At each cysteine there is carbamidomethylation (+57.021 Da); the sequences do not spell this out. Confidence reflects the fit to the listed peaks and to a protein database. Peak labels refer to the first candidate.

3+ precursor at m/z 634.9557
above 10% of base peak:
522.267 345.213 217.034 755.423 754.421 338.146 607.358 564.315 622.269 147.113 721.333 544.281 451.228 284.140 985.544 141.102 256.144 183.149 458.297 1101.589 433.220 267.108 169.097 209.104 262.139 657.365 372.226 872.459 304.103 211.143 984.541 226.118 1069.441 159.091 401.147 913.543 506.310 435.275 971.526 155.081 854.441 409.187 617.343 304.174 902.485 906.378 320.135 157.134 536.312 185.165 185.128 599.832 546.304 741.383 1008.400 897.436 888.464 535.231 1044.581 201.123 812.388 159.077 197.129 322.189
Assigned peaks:
147.113 → y1+ +K
262.139 → y2+ +D
535.231 → y5+ +GSE
622.269 → y6+ +S
721.333 → y7+ +V
159.077 → b2+ +AS
906.378 → b8+
1069.441 → b9+ +Y
Assignment: ASFSHDFNYLVSGSEDK
Probability correct: 90%
Modified residues: none | Chemical formula: C84H119N21O30 | Monoisotopic mass: 1901.8432 Da | Precursor error: +1.1 ppm | Cleavages seen: 8 of 16 | Precursor neutral mass: 1901.845 Da
Another precursor seems to contribute: APGMDQLVLPTK (2+, m/z 635.35): b2+ 169.097, b3+ 226.118, y3+ 345.213, y4+ 458.297, y9+ 1044.581

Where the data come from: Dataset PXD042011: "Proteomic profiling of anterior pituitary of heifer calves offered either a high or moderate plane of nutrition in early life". Source species: Bos taurus. Conditions of this sample: material: anterior pituitary; time: 21 weeks of age. Proteolytic enzyme: trypsin. Fragmentation was carried out by HCD, with Q Exactive HF as the instrument.